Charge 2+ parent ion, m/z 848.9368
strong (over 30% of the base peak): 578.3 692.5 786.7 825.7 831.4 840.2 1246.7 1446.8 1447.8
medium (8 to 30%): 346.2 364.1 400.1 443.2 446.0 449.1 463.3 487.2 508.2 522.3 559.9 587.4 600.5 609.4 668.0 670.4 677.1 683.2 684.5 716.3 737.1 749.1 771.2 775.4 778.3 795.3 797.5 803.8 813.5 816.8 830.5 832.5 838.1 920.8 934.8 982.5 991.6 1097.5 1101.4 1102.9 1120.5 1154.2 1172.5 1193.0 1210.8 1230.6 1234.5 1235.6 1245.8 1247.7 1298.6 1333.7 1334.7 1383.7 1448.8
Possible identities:
#1 HILVDEFQDISPQR: 99%
Modified residues: none | Chemical formula: C75H117N21O24 | Theoretical neutral mass: 1695.8580 Da | Error: +0.6 ppm | Explained intensity: 25% | Bonds covered: 8 of 13 | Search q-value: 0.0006
Annotated peaks:
mz,ion
1446.8,y12
578.3,b5
840.2,precursor-H2O++
1234.5,y10
1097.5,b9
1333.7,y11
1235.6,y10 isotope
346.2,b3-H2O
600.5,y5
1210.8,b10
487.2,y4
982.5,b8
463.3,b4
400.1,y3
364.1,b3
1334.7,y11 isotope

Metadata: The digestion used trypsin. Which fragmentation method? CID. Low-resolution MS/MS; allow 0.5 m/z on fragment masses.